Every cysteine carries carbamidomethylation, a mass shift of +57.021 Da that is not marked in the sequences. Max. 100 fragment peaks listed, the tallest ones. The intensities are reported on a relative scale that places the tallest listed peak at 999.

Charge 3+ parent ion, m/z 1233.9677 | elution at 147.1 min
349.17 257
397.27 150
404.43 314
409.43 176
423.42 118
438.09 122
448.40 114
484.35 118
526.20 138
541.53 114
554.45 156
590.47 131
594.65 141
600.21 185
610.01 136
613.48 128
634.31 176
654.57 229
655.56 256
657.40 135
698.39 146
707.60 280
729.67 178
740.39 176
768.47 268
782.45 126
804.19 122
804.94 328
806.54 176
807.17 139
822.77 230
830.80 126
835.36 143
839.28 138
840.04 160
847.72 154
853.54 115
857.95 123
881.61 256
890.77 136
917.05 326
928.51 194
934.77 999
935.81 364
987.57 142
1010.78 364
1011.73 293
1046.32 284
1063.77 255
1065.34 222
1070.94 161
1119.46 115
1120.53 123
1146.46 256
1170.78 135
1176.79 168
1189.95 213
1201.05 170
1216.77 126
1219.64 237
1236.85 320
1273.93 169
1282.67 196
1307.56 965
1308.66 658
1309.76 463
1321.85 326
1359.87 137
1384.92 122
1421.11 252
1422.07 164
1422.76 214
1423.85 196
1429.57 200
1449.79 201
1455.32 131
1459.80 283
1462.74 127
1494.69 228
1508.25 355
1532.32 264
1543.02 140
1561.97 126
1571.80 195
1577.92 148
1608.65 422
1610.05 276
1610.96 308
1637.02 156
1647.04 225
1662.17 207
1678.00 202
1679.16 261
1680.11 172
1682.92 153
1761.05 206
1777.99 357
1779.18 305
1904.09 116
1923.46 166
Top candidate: TPPLGPQDQPDYLNAAVALETSLAPEELLNHTQR picked at isotope +1, 0.90
Modifications: none | Molecular formula: C162H256N44O55 | Monoisotopic mass: 3697.8588 Da | Intensity explained: 41% | Backbone bonds with an ion: 18 of 33 | Protein match: 2-amino-4-hydroxy-6-hydroxymethyldihydropteridine pyrophosphokinase (folK, P26281) | Taxon: Escherichia coli
Labelled peaks: 934.77 = b9, 1307.56 = y11, 1308.66 = y11 13C, 1608.65 = y29-H2O(2+) or y14, 935.81 = b9 13C, 1010.78 = y8, 1777.99 = b17, 1508.25 = y13, 1236.85 = y10, 404.43 = y3, 1779.18 = b17 13C, 1011.73 = y8 13C, 1046.32 = b20(2+), 768.47 = y6, 1679.16 = b16, 655.56 = y5, 881.61 = y7, 1421.11 = y12, 654.57 = y11(2+), 1422.76 = b13, 1423.85 = b13 13C, 806.54 = b8, 409.43 = b4, 1680.11 = b16 13C, 1422.07 = y12 13C, 698.39 = y19(3+), 541.53 = y4, 448.40 = b5-H2O

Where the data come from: Derived from Escherichia coli. Sample details: material: cells. Proteins were cut into peptides with trypsin. Setup: LTQ Orbitrap Elite, CID. Fragment masses are of low resolution, good to about 0.5 m/z.